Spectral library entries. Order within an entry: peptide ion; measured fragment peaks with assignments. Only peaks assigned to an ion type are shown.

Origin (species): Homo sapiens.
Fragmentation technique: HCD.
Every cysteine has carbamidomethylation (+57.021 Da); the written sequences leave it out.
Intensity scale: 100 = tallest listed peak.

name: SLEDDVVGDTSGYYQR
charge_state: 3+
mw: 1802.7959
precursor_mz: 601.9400
mz: [173.129, 686.324, 773.356, 466.243, 201.123, 1046.455, 136.076, 1028.438, 629.307, 874.405, 342.094, 360.104, 641.278, 175.119, 659.292, 459.173, 429.197, 303.176, 542.211, 330.130, 145.061]
int: [100, 78, 50, 49, 43, 43, 41, 28, 28, 27, 15, 13, 11, 11, 10, 9, 9, 9, 9, 8, 6]
annotation: ["a2", "y5", "y6", "y3", "b2", "y9", "imm Y", "y9-H2O", "y4", "y7", "internal EDD-H2O", "internal EDD", "b6-H2O", "y1", "b6", "internal EDDV", "y7-NH3++", "y2", "b5-H2O", "internal DDV", "internal SG"]
Estimated confidence: secure, 99%